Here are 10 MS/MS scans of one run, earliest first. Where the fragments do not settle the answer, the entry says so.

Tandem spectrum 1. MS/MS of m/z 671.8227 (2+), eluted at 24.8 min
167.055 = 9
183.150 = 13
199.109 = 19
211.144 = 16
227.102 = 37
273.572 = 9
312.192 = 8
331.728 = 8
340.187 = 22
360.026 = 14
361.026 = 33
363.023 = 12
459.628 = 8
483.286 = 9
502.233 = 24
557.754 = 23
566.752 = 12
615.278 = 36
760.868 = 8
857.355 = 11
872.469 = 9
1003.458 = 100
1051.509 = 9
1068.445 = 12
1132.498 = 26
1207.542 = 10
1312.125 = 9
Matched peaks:
m/z 1003.458: y8
m/z 502.233: y8^2
m/z 1132.498: y9 +E
m/z 566.752: y9^2
m/z 615.278: y10^2 +P
m/z 211.144: b2 +LP
m/z 340.187: b3 +E
m/z 1068.445: b9
m/z 557.754: y9-H2O^2
m/z 183.150: a2
m/z 312.192: a3
m/z 199.109: PE-CO internal
m/z 227.102: PE internal
Candidate: LPEPEEDEEKK - 90%
Molecular formula: C57H91N13O24
Precursor error: +0.6 ppm
Cleavages seen: 4 of 10

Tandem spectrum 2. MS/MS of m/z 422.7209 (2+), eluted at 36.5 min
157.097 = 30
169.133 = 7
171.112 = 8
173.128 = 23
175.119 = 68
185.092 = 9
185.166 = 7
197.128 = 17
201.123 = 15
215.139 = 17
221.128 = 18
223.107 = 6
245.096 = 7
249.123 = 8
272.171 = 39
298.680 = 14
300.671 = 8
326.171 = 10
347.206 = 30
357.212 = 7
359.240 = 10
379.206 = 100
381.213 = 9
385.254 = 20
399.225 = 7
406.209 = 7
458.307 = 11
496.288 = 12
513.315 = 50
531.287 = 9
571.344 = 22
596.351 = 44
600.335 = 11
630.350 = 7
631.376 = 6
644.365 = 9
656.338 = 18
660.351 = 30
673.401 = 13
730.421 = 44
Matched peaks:
m/z 175.119: y1 +R
m/z 272.171: y2 +P
m/z 385.254: y3 +I
m/z 513.315: y4 +Q
m/z 660.351: y5 +M(ox)
m/z 379.206: y6^2 +P
m/z 185.092: b2 +SP
m/z 496.288: y4-NH3
m/z 596.351: y5-CH4SO
m/z 347.206: y6-CH4SO^2
m/z 157.097: a2
m/z 245.096: PM(ox) internal
Candidate: SPM(ox)QIPR - 99%
Molecular formula: C35H61N11O11S
Precursor error: -0.0 ppm
Cleavages seen: 6 of 6

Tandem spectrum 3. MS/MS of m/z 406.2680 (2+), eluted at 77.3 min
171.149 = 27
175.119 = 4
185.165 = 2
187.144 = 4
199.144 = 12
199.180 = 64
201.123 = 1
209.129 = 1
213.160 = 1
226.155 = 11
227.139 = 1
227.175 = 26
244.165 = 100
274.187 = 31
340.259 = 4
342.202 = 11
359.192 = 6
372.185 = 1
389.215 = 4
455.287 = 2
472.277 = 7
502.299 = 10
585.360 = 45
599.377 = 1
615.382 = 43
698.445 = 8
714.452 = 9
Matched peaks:
m/z 244.165: y2 +PK
m/z 359.192: y3 +D
m/z 472.277: y4 +L
m/z 585.360: y5 +I
m/z 698.445: y6 +I
m/z 227.175: b2 +LI
m/z 340.259: b3 +I
m/z 226.155: y2-H2O
m/z 227.139: y2-NH3
m/z 199.180: a2
m/z 342.202: ILD internal
m/z 455.287: IILD internal
Candidate: LIILDPK - 98%
Molecular formula: C39H70N8O10
Precursor error: -0.1 ppm
Cleavages seen: 5 of 6
Probable co-eluting peptide: VVLLDVR/2 at m/z 407.26, with y1 175.119, b2 199.144, y2 274.187, y3 389.215, y4 502.299, y5 615.382, y6 714.452

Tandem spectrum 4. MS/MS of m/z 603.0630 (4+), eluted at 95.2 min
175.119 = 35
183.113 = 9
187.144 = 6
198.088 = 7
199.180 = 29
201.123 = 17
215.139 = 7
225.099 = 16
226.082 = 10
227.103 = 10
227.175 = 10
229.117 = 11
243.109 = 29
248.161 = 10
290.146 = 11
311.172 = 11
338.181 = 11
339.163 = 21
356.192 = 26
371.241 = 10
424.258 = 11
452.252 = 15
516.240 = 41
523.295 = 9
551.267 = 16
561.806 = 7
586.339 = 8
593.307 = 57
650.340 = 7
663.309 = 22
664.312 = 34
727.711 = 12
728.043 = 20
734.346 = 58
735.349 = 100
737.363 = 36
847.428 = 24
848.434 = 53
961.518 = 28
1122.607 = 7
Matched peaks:
m/z 1122.607: y9
m/z 561.806: y9^2
m/z 727.711: y18^3
m/z 229.117: b2 +ID
m/z 848.434: b15-NH3^2
m/z 201.123: a2
m/z 728.043: y18^3+i
Candidate: IDPEKEINPNHPNLTIWHNK - 60%
Probable co-eluting peptide: QNLIAFPEDR/2 at m/z 601.81, with y1 175.119, b2 243.109, y2 290.146, b3 356.192, y4 516.240, y5 663.309, y6 734.346, y7 847.428

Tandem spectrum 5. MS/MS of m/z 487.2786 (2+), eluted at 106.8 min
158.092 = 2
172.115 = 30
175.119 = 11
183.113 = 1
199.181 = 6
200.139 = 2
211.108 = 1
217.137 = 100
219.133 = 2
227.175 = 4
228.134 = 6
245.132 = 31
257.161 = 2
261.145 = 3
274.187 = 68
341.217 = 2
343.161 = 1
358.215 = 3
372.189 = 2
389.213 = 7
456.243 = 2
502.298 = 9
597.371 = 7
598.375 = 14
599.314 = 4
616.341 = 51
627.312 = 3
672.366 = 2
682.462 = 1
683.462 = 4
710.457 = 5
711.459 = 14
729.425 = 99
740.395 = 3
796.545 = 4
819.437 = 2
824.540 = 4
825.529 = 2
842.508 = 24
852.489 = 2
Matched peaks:
m/z 175.119: y1 +R
m/z 274.187: y2 +V
m/z 389.213: y3 +D
m/z 502.298: y4 +L
m/z 616.341: y5 +N
m/z 729.425: y6 +L
m/z 842.508: y7 +L
m/z 245.132: b2 +ML
m/z 358.215: b3 +L
m/z 158.092: y1-NH3
m/z 257.161: y2-NH3
m/z 372.189: y3-NH3
m/z 599.314: y5-NH3
m/z 217.137: a2
m/z 199.181: LL-CO internal
m/z 200.139: LN-CO internal
m/z 227.175: LL internal
m/z 228.134: LN internal
m/z 341.217: LLN internal
m/z 343.161: NLD internal
m/z 456.243: LNLD internal
Candidate: MLLNLDVR - 99%
Molecular formula: C42H76N12O12S
Precursor error: +0.0 ppm
Cleavages seen: 7 of 7

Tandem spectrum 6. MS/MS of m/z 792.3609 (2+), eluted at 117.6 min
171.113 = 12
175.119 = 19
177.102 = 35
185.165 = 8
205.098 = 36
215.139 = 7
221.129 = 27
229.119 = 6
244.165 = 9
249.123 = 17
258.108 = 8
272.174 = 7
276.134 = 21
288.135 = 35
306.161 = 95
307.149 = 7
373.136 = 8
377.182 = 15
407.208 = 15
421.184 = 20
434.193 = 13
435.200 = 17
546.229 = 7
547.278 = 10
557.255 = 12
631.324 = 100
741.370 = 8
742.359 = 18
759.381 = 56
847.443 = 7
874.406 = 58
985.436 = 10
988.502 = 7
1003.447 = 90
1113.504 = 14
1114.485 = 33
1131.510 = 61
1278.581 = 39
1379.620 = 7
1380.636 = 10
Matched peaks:
m/z 175.119: y1 +R
m/z 306.161: y2 +M
m/z 421.184: y3 +D
m/z 631.324: y5 +PL
m/z 759.381: y6 +Q
m/z 874.406: y7 +D
m/z 1003.447: y8 +E
m/z 1131.510: y9 +Q
m/z 1379.620: y11 +TF
m/z 205.098: b2 +GF
m/z 1278.581: b11
m/z 741.370: y6-H2O
m/z 742.359: y6-NH3
m/z 985.436: y8-H2O
m/z 1113.504: y9-H2O
m/z 1114.485: y9-NH3
m/z 557.255: y9-H2O^2
m/z 288.135: b3-H2O
m/z 435.200: b4-H2O
m/z 177.102: a2
m/z 221.129: FT-CO internal
m/z 229.119: LD internal
m/z 249.123: FT internal
m/z 258.108: QE internal
m/z 276.134: FQ internal
m/z 373.136: QED internal
m/z 377.182: TFQ internal
m/z 1380.636: y11+i
Candidate: GFTFQEDQPLDMR - 99%
Molecular formula: C69H102N18O23S
Precursor error: -0.8 ppm
Cleavages seen: 9 of 12

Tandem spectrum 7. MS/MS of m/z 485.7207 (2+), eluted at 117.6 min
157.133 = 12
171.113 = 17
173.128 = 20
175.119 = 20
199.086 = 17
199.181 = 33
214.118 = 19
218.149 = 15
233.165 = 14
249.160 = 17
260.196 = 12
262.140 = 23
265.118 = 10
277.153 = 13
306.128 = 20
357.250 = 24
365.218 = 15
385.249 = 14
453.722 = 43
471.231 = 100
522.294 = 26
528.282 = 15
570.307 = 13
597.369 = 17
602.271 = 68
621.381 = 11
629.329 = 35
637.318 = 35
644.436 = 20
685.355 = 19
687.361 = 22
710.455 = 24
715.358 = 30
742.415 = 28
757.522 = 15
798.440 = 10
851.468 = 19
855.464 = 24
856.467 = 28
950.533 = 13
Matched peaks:
m/z 262.140: y2 +DK
m/z 522.294: y4 +FL
m/z 637.318: y5 +D
m/z 306.128: a2
m/z 453.722: p-CH4SO^2
Candidate: M(ox)WDFLDK - 90%
Molecular formula: C45H63N9O13S
Precursor error: +0.2 ppm
Cleavages seen: 3 of 6

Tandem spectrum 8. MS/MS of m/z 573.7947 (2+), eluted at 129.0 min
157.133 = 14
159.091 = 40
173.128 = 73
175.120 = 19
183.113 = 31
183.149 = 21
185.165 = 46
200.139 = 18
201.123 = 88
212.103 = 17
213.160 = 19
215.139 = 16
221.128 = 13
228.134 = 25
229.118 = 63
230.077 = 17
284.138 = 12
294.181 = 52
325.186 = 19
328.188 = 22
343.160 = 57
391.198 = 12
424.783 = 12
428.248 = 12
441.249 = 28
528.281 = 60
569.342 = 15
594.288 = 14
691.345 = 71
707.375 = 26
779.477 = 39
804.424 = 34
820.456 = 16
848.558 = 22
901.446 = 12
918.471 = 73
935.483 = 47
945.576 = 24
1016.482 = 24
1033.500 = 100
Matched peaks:
m/z 294.181: y2 +FK
m/z 441.249: y3 +F
m/z 528.281: y4 +S
m/z 691.345: y5 +Y
m/z 804.424: y6 +L
m/z 918.471: y7 +N
m/z 1033.500: y8 +D
m/z 229.118: b2 +ID
m/z 343.160: b3 +N
m/z 901.446: y7-NH3
m/z 201.123: a2
m/z 200.139: NL-CO internal
m/z 228.134: NL internal
m/z 230.077: DN internal
m/z 391.198: NLY internal
Candidate: IDNLYSFFK - 99%
Molecular formula: C56H79N11O15
Precursor error: -0.8 ppm
Cleavages seen: 7 of 8

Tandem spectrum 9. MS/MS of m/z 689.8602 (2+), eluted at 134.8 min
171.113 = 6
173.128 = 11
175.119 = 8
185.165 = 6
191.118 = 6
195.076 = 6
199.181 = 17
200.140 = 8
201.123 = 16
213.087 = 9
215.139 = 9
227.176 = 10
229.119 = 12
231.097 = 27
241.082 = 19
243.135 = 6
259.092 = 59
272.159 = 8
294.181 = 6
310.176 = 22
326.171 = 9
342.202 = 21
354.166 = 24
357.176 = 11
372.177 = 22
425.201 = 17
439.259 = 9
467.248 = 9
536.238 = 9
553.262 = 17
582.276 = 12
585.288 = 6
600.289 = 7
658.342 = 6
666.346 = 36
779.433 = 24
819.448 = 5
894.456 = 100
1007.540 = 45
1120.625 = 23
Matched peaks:
m/z 310.176: y2 +YK
m/z 425.201: y3 +D
m/z 553.262: y4 +Q
m/z 666.346: y5 +L
m/z 779.433: y6 +I
m/z 894.456: y7 +D
m/z 1007.540: y8 +I
m/z 1120.625: y9 +L
m/z 259.092: b2 +EE
m/z 372.177: b3 +L
m/z 600.289: b5 +ID
m/z 536.238: y4-NH3
m/z 241.082: b2-H2O
m/z 354.166: b3-H2O
m/z 467.248: b4-H2O
m/z 582.276: b5-H2O
m/z 231.097: a2
m/z 199.181: LI-CO internal
m/z 201.123: ID-CO internal
m/z 215.139: EL-CO internal
m/z 227.176: LI internal
m/z 229.119: ID internal
m/z 243.135: EL internal
m/z 342.202: LID internal
m/z 357.176: LQD internal
Candidate: EELIDILQDYK - 99%
Molecular formula: C62H99N13O22
Precursor error: +2.2 ppm
Cleavages seen: 8 of 10

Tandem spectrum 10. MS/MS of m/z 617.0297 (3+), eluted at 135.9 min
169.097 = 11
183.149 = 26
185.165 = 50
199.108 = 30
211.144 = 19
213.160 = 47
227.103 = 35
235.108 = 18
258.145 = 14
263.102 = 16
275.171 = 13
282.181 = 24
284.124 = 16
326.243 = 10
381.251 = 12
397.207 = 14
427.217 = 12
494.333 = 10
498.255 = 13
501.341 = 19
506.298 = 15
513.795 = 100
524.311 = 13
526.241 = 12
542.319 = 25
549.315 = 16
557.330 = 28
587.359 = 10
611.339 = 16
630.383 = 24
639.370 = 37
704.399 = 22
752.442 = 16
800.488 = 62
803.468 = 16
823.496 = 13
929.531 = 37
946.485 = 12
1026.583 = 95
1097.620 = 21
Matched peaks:
m/z 275.171: y2 +QK
m/z 501.341: y4 +LL
m/z 630.383: y5 +E
m/z 800.488: y7 +GI
m/z 929.531: y8 +E
m/z 1026.583: y9 +P
m/z 513.795: y9^2
m/z 1097.620: y10 +A
m/z 549.315: y10^2
m/z 213.160: b2 +VL
m/z 326.243: b3 +I
m/z 542.319: b5 +TD
m/z 639.370: b6 +P
m/z 823.496: b8 +IA
m/z 258.145: y2-NH3
m/z 524.311: b5-H2O
m/z 185.165: a2
m/z 169.097: AP internal
m/z 183.149: PI-CO internal
m/z 199.108: PE-CO internal
m/z 211.144: PI internal
m/z 227.103: PE internal
m/z 282.181: PIA internal
m/z 284.124: PEG internal
m/z 397.207: DPIA internal
m/z 427.217: ITDP internal
Candidate: VLITDPIAPEGIELLQK - 99%
Molecular formula: C85H145N19O26
Precursor error: +3.5 ppm
Cleavages seen: 11 of 16

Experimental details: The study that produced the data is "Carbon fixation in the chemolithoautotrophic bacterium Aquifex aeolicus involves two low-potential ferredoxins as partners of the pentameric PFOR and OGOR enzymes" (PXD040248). The origin of the sample is Aquifex aeolicus. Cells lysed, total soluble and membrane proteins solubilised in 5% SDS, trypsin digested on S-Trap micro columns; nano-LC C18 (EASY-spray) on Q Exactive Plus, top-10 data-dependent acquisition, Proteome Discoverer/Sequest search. The sample was digested using trypsin. The experiment used HCD for fragmentation.